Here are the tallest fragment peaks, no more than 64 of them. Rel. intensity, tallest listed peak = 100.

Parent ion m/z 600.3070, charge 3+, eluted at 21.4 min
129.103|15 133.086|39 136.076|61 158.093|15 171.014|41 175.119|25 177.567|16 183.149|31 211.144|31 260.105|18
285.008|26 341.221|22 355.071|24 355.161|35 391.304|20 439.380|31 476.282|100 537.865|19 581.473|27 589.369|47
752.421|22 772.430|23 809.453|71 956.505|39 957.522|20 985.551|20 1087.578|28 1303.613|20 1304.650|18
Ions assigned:
mz,ion
175.119,y1 +R
476.282,y4 +STL
589.369,y5 +I
752.421,y6 +Y
809.453,y7 +G
956.505,y8 +F
1087.578,y9 +M
1303.613,y11 +SE
158.093,y1-17
183.149,internal PL-28
211.144,internal PL
136.076,imm Y
Top candidate: ADVPLSEMFGYISTLR
How sure: almost certain
Not ruled out: none found
Modifications: none
Chemical formula: C81H127N19O25S
Calculated monoisotopic mass: 1797.8971 Da
Intensity explained: 54%
Bond coverage: 8 of 15
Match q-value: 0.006
Observed mass: 1797.899 Da

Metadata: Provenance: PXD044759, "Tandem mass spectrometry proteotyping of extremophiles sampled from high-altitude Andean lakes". Environmental isolates cultivated from high-altitude Andean lakes were identified by tandem mass spectrometry proteotyping and compared with 16S rRNA gene sequencing. This dataset holds the shotgun proteome of isolate SS13, a potential new genus related to Chromatiaceae/Alteromonadaceae, searched against a Rheinheimera pan-proteome and its own genome-derived database. Conditions of this sample: organism: unclassified Chromatiaceae bacterium; strain: isolate SS13; material: cells. enzyme=trypsin. The instrument used was Q Exactive HF.